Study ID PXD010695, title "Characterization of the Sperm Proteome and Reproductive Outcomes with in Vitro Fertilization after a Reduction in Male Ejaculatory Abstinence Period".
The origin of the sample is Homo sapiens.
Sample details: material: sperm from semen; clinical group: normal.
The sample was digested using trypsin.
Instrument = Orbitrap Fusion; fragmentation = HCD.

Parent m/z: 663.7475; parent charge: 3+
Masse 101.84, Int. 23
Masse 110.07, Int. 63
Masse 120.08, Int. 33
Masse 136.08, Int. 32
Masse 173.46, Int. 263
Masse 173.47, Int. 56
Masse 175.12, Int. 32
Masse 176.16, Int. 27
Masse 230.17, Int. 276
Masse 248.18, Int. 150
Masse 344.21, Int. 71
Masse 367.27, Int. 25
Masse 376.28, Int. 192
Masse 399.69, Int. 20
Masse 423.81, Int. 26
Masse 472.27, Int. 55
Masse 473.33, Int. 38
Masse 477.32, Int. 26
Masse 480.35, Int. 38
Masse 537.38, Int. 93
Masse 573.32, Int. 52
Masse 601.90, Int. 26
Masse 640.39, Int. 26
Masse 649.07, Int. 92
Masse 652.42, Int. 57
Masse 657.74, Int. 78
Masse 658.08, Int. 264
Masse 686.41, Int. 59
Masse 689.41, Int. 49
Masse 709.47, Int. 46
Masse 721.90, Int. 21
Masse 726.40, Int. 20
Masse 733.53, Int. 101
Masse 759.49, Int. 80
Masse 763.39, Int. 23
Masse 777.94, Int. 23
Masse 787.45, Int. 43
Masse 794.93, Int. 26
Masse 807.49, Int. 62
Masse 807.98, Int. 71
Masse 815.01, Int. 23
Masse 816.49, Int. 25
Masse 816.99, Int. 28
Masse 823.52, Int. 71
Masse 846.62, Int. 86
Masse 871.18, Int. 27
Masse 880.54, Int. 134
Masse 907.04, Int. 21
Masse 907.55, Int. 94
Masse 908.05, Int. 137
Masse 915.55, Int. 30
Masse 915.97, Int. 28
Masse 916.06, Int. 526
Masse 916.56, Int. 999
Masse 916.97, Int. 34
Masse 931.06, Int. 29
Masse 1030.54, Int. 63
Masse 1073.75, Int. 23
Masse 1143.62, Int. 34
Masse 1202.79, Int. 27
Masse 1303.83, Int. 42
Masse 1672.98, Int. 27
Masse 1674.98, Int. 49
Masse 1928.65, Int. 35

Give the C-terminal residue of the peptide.
Lysine, written K.

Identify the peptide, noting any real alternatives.
(+229.16)-NQTLTENLLK(+229.16)K(+229.16) 0.99

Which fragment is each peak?
intact tag: 230.17
b(1): 344.21
y(2)^2+: 367.27
y(1): 376.28
y(3)^2+: 423.81
b(2): 472.27
y(4)^2+: 480.35
y(5)^2+: 537.38
b(3): 573.32
y(6)^2+: 601.90
y(7)^2+: 652.42
prec-H2O^3+: 657.74
prec-NH3^3+: 658.08
b(4): 686.41
y(2): 733.53
y(9)^2+: 759.49
b(5): 787.45
b(10)^2+: 807.49
b(10)^2+ isotope: 807.98
y(10)-NH3^2+: 815.01
y(10)^2+: 823.52
y(3): 846.62
b(7): 1030.54
y(5): 1073.75
b(8): 1143.62
y(6): 1202.79
y(7): 1303.83

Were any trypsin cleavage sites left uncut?
Yes; the enzyme missed 1, after K10.

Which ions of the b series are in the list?
b1, b2, b3, b4, b5, b7, b8 and b10.

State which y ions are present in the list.
y1, y2, y3, y4, y5, y6, y7, y9 and y10.